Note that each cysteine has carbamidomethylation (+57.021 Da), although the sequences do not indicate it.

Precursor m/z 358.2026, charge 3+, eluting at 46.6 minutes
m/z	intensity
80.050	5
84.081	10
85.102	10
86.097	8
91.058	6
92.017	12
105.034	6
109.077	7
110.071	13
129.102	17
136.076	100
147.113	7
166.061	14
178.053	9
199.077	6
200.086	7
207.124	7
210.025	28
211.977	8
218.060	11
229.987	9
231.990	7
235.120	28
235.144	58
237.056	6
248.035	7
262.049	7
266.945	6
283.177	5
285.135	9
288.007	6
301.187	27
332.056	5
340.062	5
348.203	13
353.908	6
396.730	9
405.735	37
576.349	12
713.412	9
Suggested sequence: YVPHFKPGK (99%)
Formula: C53H77N13O11
Calculated monoisotopic mass: 1071.5866 Da
Precursor error: -0.5 ppm
Matched intensity: 60%
Bond coverage: 5 of 8
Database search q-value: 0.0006
Organism: Escherichia coli
Identified fragments: {"147.11": "y1", "301.19": "y3", "576.35": "y5", "713.41": "y6", "405.74": "y7^2", "129.10": "y1-H2O", "283.18": "y3-H2O", "235.14": "a2", "207.12": "PH-CO internal", "235.12": "PH internal", "285.14": "HF internal", "84.08": "imm K-NH3", "110.07": "imm H", "136.08": "imm Y"}

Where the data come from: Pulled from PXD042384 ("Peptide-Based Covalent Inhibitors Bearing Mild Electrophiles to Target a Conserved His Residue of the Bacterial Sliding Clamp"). The sample was sourced from Escherichia coli. The protein sample was treated with trypsin for digestion. Measurements were performed with Q Exactive as the instrument.